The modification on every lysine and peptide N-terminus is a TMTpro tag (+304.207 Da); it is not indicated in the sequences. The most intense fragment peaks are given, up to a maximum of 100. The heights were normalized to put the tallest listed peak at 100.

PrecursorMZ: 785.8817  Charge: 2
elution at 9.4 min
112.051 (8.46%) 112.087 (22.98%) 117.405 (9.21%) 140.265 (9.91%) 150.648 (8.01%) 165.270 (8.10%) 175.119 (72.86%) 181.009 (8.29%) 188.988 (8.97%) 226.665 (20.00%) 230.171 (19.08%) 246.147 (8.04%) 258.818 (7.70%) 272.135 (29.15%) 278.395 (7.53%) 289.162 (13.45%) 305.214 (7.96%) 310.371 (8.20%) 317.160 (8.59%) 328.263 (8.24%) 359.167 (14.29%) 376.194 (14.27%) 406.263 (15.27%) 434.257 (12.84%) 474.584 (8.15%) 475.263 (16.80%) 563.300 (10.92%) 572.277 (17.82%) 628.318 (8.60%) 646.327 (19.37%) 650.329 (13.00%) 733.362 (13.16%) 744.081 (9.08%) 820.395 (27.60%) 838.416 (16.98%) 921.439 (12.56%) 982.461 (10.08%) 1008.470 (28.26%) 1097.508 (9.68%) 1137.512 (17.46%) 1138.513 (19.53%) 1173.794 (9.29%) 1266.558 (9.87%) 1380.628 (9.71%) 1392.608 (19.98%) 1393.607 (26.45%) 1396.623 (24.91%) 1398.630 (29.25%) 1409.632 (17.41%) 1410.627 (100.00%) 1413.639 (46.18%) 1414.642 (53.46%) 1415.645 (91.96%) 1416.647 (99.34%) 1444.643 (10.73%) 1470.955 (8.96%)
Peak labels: y1 +R = 175.12, y2 +N = 289.16, y3 +S = 376.19, y4 +V = 475.26, y6 +GN = 646.33, y7 +S = 733.36, y8 +S = 820.40, y9 +T = 921.44, y10 +S = 1008.47, y11 +E = 1137.51, b1 +E = 434.26, b2 +E = 563.30, b3 +S = 650.33, b5 +TS = 838.42, b7 +SG = 982.46, y2-17 = 272.14, y3-17 = 359.17, y5-17 = 572.28, y6-18 = 628.32, a1 = 406.26, imm. R-17 = 112.09, tag ion = 305.21, y11 M+1 = 1138.51
Assignment: EESTSSGNVSNR - high
Theoretical neutral mass: 1569.7555 Da; Matched intensity: 37%; Bonds covered: 11 of 11; Protein's organism: Homo sapiens; Residues the ladder does not order: none

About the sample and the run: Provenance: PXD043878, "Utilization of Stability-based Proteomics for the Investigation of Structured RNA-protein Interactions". Species: Homo sapiens. LNCaP nuclear lysates treated with RNA ligands; SPROX, TPP or triple helix pulldown; iFASP digestion, TMT 16-plex labelling, offline C18 cleanup; LC-MS/MS on Orbitrap Exploris 480. The proteins underwent trypsin digestion. Recorded with HCD fragmentation (instrument: Orbitrap Exploris 480).